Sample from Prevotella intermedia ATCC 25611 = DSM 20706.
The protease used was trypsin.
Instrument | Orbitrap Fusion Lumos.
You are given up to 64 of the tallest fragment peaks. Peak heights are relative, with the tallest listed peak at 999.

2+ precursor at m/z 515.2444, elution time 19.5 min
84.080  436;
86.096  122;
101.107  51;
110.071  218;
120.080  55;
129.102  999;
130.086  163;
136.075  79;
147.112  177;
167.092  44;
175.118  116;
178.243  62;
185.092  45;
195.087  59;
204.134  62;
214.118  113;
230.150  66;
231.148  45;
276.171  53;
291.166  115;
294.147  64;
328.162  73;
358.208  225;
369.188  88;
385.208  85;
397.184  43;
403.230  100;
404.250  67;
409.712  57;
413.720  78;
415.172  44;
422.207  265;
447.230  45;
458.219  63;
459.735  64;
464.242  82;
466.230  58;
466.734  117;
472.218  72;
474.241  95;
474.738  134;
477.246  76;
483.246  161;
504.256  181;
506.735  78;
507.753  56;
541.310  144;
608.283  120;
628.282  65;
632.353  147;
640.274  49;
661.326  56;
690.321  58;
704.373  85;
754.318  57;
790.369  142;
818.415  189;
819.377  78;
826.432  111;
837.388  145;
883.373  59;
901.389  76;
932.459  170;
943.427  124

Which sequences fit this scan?
KFNW[Dioxidation]GAM[Oxidation]K
Reliability: fairly confident

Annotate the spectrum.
[(147.112, "y1"), (294.147, "y2"), (422.207, "y4"), (640.274, "y5"), (754.318, "y6"), (901.389, "y7"), (276.171, "b2"), (608.283, "b4"), (883.373, "b7"), (129.102, "y1-H2O"), (130.086, "y1-NH3"), (230.150, "y2-CH4SO"), (358.208, "y4-CH4SO"), (690.321, "y6-CH4SO"), (837.388, "y7-CH4SO"), (819.377, "b7-CH4SO"), (101.107, "a1"), (483.246, "prec-CH4SO++"), (506.735, "prec-NH3++"), (84.080, "imm. K-NH3"), (120.080, "imm. F")]

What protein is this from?
Peptidase (CTM50_07805, A0A246EVP6), residues 209 to 216 (not unique: other genes encoding it, 11).

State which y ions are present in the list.
y1, y2, y4, y5, y6 and y7.

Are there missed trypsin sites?
1, on the C-terminal side of K1.

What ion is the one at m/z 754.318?
The peak at m/z 754.318 comes from y6, that is, the last 6 residues (NWGAMK), charge 1+.